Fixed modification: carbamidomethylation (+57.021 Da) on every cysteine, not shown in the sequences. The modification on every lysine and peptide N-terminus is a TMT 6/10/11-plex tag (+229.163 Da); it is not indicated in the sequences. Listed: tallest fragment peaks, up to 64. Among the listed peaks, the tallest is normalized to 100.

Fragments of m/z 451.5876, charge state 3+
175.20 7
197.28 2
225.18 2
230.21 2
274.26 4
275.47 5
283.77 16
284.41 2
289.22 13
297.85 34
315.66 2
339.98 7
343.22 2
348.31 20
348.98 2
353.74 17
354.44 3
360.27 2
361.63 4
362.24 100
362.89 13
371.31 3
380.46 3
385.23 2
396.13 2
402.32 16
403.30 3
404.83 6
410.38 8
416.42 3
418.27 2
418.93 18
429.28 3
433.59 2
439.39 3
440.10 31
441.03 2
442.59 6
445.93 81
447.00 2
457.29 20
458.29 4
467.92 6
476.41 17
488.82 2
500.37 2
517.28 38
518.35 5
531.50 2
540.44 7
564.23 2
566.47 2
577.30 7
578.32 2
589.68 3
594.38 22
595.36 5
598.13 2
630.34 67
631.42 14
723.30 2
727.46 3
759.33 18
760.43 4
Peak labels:
175.20	y1+ +R
274.26	y2+ +V
402.32	y3+ +Q
517.28	y4+ +D
630.34	y5+ +I
759.33	y6+ +E
343.22	b1+ +L
457.29	b2+ +N
594.38	b3+ +H
297.85	b3++
362.24	b4++ +E
418.93	b5++ +I
476.41	b6++ +D
540.44	b7++ +Q
577.30	b3-NH3+
429.28	a2+
445.93	parent-H2O+++
403.30	y3+ M+1
458.29	b2+ M+1
518.35	y4+ M+1
578.32	b3-NH3+ M+1
595.36	b3+ M+1
631.42	y5+ M+1
760.43	y6+ M+1
Likeliest peptide: LNHEIDQVR (confidence 0.99)
Mods: only the fixed ones; Calculated monoisotopic mass: 1351.7411 Da; Precursor error: -0.1 ppm; Intensity explained: 70%; Organism: Paratrimastix pyriformis; Residues whose order the peaks leave open: none

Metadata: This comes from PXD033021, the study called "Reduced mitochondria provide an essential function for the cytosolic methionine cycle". Taxonomy: Paratrimastix pyriformis. Sample conditions: material: cells; tmt channels: differential centrifugation subcellular fractions (LOPIT). Proteins were digested with trypsin. Note that the data were acquired on Orbitrap Fusion with CID fragmentation. Expect fragment mass errors of up to 0.5 m/z.